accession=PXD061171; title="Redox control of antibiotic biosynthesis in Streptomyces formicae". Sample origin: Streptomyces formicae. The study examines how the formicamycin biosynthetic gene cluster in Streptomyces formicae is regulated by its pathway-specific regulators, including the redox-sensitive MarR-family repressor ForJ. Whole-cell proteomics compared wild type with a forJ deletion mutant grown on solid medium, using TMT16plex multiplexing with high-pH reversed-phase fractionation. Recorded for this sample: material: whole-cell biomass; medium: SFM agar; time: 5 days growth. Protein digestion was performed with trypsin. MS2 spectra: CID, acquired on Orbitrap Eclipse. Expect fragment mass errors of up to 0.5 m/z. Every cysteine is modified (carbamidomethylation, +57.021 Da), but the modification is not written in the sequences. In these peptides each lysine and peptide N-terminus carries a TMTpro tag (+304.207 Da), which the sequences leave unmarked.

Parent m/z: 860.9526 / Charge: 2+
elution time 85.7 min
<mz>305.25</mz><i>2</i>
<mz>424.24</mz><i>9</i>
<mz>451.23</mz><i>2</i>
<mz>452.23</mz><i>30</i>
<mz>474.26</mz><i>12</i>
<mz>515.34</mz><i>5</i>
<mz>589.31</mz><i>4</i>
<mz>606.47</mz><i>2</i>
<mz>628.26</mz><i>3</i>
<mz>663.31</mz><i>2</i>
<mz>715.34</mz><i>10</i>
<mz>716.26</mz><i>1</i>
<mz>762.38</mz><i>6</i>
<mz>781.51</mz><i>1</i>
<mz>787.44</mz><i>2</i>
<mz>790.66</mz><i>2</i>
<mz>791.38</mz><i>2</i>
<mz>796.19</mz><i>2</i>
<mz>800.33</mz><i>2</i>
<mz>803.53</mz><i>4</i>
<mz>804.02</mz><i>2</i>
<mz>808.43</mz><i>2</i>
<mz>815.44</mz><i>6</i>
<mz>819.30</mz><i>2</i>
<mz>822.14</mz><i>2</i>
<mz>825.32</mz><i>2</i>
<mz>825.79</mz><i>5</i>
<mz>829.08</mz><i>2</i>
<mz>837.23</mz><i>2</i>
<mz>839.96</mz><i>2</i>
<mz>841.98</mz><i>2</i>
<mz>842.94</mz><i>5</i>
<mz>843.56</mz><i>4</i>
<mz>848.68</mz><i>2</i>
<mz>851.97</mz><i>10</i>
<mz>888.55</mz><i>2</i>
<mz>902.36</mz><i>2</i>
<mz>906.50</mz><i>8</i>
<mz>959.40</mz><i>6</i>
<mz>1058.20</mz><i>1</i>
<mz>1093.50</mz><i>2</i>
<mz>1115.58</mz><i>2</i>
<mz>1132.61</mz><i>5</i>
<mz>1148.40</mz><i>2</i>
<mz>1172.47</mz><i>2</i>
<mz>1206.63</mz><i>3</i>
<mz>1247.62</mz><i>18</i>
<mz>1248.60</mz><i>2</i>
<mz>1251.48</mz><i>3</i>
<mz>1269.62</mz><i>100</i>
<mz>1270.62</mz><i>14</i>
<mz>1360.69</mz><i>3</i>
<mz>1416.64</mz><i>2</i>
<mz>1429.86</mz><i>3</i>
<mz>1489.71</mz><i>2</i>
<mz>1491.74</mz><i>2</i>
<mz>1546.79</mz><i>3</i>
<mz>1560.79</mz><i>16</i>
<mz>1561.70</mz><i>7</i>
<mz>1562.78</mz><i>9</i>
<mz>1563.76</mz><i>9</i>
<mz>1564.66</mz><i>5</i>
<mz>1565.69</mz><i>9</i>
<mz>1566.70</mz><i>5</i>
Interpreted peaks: 424.24 a1 | 452.23 b1 | 474.26 y3 | 589.31 y4 | 762.38 b5 | 815.44 y6 | 851.97 parent-18^2 | 906.50 b7 | 959.40 y8 | 1115.58 y10 | 1132.61 b9 | 1172.47 y11 | 1247.62 b10 | 1248.60 b10 iso1 | 1269.62 y12 | 1270.62 y12 iso1 | 1360.69 b11 | 1546.79 b12
Suggested sequence: FPGGVGSPEDLWR
Assignment confidence: almost certain
Mods: only the fixed ones
Elemental formula: C73[13C]7H118N18[15N]2O22
Calculated monoisotopic mass: 1719.8905 Da
From protein: Malonyl CoA-acyl carrier protein transacylase (KY5_7336, A0A291QLK1)
Location: 4962-4974
Measured neutral mass: 1719.891 Da
Order not shown by the fragments: G4-V5, G6-S7, P8-E9